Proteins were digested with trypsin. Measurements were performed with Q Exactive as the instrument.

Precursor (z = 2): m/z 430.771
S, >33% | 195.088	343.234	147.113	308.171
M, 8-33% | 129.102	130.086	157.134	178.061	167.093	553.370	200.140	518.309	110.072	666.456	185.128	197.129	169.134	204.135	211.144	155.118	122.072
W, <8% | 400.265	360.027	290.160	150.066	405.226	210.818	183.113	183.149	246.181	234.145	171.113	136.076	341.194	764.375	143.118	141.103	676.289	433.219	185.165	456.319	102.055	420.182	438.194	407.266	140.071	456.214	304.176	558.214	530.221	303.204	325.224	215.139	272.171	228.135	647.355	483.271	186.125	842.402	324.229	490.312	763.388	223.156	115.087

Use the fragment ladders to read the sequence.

The precursor at m/z 430.771 with charge 2+ has a neutral mass of 859.527 Da.

From the C-terminus, the y series, with water plus one proton (19.018) as its origin:
y1 147.113: +128.095 = K
y2 246.181: +99.068 = V
y3 343.234: +97.053 = P
y4 456.319: +113.085 = L/I
y5 553.370: +97.051 = P
y6 666.456: +113.086 = L/I
Final y -> MH+: 194.08 = perhaps G + H (order unknown)

b series, reading in from the N-terminus, initial value a proton (1.007):
b2 195.088: +194.081 = perhaps G + H (order unknown)
b3 308.171: +113.083 = L/I
b4 405.226: +97.055 = P
b5 518.309: +113.083 = L/I
Interval from the last b ion to the full peptide (MH+ less H2O): 324.22 = a stretch of undetermined residues

From these steps alone: {194.081}LPLPVK. I and L are not distinguished.

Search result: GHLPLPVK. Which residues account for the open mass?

The gap of 194.081 is GH, calculated 194.080.
Total: 859.528 Da calculated, 859.527 Da from the precursor.

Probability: 0.99
Ions assigned: H immonium at 110.07; y1-H2O at 129.10; y1-NH3 at 130.09; y1 at 147.11; a2 at 167.09; PV-CO internal at 169.13; LP-CO internal at 183.15; b2 at 195.09; PV internal at 197.13; LP internal at 211.14; y2 at 246.18; b3-H2O at 290.16; b3 at 308.17; LPL internal at 324.23; y3-H2O at 325.22; y3 at 343.23; b4 at 405.23; PLPV internal at 407.27; y4 at 456.32; a5 at 490.31; b5 at 518.31; y5 at 553.37; y6 at 666.46